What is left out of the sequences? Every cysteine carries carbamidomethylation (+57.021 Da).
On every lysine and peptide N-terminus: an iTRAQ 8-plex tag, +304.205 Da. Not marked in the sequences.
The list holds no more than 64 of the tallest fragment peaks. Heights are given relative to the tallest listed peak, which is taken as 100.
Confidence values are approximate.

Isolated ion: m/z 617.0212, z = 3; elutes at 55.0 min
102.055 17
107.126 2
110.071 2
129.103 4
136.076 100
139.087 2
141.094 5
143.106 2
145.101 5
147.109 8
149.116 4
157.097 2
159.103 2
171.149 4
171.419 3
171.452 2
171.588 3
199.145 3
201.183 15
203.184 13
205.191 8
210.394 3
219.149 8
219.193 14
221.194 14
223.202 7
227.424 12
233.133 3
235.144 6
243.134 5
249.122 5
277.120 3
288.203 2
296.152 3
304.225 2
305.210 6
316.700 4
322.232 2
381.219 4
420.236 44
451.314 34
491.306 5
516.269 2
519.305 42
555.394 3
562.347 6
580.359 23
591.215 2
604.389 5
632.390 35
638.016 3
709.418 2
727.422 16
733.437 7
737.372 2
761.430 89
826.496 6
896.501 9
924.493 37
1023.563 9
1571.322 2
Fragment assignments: 451.314 y1 +K | 580.359 y2 +E | 727.422 y3 +F | 826.496 y4 +V | 420.236 b1 +D | 519.305 b2 +V | 632.390 b3 +L | 761.430 b4 +E | 924.493 b5 +Y | 1023.563 b6 +V | 562.347 y2-H2O | 709.418 y3-H2O | 491.306 a2 | 604.389 a3 | 733.437 a4 | 896.501 a5 | 171.149 int(VV-CO) | 199.145 int(VV) | 243.134 int(LE) | 102.055 E immonium | 136.076 Y immonium | 305.210 intact tag
Match: DVLEYVVFEK (prob. 99%)
Modifications: only the fixed ones; Formula: C73[13C]14H137N17[15N]2O24; Theoretical neutral mass: 1848.0494 Da; Mass error: -4.1 ppm; Explained intensity: 73%; Backbone bonds with an ion: 9 of 9; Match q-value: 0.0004; Residues whose order the peaks leave open: none

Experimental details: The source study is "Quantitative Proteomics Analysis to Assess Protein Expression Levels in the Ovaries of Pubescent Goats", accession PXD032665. This sample is of Capra hircus origin. Proteins were digested with trypsin. The instrument used was Q Exactive HF.